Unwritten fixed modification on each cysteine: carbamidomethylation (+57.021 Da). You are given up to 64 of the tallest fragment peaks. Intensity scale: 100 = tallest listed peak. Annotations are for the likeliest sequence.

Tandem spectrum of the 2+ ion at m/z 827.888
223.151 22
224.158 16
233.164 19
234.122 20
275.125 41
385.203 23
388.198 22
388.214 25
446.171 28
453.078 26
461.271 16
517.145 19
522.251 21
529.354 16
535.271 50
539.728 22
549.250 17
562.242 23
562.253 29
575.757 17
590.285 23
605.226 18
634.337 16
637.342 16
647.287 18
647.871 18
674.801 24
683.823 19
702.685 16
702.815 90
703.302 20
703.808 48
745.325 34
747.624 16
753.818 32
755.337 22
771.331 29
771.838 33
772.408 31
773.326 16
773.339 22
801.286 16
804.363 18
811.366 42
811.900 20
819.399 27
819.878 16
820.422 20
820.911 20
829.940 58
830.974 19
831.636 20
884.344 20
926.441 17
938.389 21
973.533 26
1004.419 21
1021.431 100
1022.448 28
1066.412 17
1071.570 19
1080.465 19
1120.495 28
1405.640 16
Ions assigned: y8 = 1021.431, y11^2 = 702.815, b4 = 535.271, y4 = 562.253, y9 = 1120.495, a2 = 223.151, b5 = 634.337
Best match: LHHFVGCLEWNDK
Estimated confidence: fairly high
PTMs: only the fixed ones | Chemical formula: C75H107N21O20S | Explained intensity: 20% | Bonds covered: 4 of 12 | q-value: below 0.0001

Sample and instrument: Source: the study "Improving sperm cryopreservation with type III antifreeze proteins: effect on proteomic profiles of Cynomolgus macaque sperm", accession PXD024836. Sample details: organism: Macaca fascicularis; material: sperm. Cleavage enzyme: trypsin. The spectra were recorded on timsTOF Pro.